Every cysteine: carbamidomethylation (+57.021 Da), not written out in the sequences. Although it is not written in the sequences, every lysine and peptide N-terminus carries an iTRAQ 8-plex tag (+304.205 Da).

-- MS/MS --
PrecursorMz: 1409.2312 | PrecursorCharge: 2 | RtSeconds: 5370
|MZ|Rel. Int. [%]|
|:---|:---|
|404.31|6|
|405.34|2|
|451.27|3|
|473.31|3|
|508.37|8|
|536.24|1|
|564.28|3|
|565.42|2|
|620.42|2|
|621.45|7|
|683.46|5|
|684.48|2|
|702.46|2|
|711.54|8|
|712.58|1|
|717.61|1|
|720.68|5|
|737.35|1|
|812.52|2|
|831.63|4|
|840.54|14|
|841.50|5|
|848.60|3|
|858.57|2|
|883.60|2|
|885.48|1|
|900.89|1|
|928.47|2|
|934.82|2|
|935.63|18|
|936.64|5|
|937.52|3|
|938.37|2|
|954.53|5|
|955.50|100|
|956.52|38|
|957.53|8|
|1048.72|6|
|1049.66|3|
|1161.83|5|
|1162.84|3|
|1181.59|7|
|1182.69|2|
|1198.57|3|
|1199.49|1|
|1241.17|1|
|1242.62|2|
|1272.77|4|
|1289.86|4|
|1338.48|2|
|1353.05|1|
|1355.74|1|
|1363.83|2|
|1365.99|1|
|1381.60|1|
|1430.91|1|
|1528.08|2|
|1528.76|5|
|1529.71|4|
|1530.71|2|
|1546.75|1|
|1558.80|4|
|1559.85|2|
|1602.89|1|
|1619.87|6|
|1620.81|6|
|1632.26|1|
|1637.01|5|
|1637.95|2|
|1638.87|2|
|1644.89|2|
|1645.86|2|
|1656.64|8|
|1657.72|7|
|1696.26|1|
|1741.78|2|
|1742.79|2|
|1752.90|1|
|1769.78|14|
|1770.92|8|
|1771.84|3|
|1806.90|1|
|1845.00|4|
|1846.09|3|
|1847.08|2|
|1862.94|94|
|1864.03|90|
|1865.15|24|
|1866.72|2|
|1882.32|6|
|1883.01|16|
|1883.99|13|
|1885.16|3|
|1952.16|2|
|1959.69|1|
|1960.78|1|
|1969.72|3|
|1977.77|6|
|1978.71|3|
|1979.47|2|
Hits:
1) VCFEDPEW(diox)EQLISQVLGK 90%
Chemical formula: C112[13C]14H197N29[15N]2O39S
Monoisotopic mass: 2816.4516 Da
Cleavages seen: 15 of 17
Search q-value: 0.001
Precursor neutral mass: 2816.448 Da
Order not fixed by the main ion series: P6-E7, W8-E9
Peak labels:
404.31	b(1)
405.34	b(1) isotope
451.27	y(1)
508.37	y(2)
564.28	b(2)
621.45	y(3)
683.46	a(3)
702.46	y(4)-H2O
711.54	b(3)
712.58	b(3) isotope
720.68	y(4)
812.52	a(4)
831.63	y(5)-NH3
840.54	b(4)
841.50	b(4) isotope
848.60	y(5)
935.63	y(6)
936.64	y(6) isotope
955.50	b(5)
956.52	b(5) isotope
1048.72	y(7)
1049.66	y(7) isotope
1161.83	y(8)
1162.84	y(8) isotope
1181.59	b(7)
1182.69	b(7) isotope
1272.77	y(9)-NH3
1289.86	y(9)
1528.76	b(9)
1529.71	b(9) isotope
1619.87	y(11)-NH3
1620.81	y(11)-NH3 isotope
1637.01	y(11)
1637.95	y(11) isotope
1656.64	b(10)
1657.72	b(10) isotope
1741.78	a(11)
1769.78	b(11)
1770.92	b(11) isotope
1845.00	y(13)-H2O
1862.94	y(13)
1864.03	y(13) isotope
1883.01	b(12)
1883.99	b(12) isotope

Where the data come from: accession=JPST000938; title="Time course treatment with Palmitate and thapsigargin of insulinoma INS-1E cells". This sample is of Rattus rattus origin. Rat INS-1E insulinoma cells were treated with palmitate or thapsigargin over a time course (0, 4, 16, 24 h) in biological duplicate, each set labelled with iTRAQ 8-plex. The study maps the beta-cell proteome response to lipotoxicity and ER stress. The sample: material: INS-1E insulinoma cells; strain: INS-1E. The protease here was trypsin. Acquisition details: instrument LTQ Orbitrap Velos, fragmentation CID. Fragment m/z values are accurate only to about 0.5.